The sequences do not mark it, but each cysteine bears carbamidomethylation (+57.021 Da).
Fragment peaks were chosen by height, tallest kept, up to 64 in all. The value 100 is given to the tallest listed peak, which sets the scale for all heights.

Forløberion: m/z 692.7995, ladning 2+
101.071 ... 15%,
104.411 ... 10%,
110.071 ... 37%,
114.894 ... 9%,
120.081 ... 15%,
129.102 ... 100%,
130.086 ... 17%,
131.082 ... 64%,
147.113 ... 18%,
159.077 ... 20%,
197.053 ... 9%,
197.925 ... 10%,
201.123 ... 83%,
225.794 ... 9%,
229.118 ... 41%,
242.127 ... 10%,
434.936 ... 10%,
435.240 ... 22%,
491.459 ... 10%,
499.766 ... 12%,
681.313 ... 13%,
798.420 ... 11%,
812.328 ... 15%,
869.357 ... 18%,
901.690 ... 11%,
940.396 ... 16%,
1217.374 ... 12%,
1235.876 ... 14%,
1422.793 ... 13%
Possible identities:
  DLTDAGMMDCKK - 99%
Molecular formula: C54H93N15O21S3
Share of listed intensity explained: 51%
Bond coverage: 6 of 11
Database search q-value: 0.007
Protein match: Elongation factor Ts (tsf, P55975)
Residues: 14-25
Taxon: Helicobacter pylori
Assigned peaks: y1 = 147.113, y3 = 435.240, y5 = 681.313, y7 = 869.357, y8 = 940.396, b2 = 229.118, y1-H2O = 129.102, y1-NH3 = 130.086, a2 = 201.123

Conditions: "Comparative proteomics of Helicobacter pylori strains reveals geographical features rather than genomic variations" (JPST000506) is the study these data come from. Recorded for this sample: organism: Helicobacter pylori. The sample was digested using trypsin.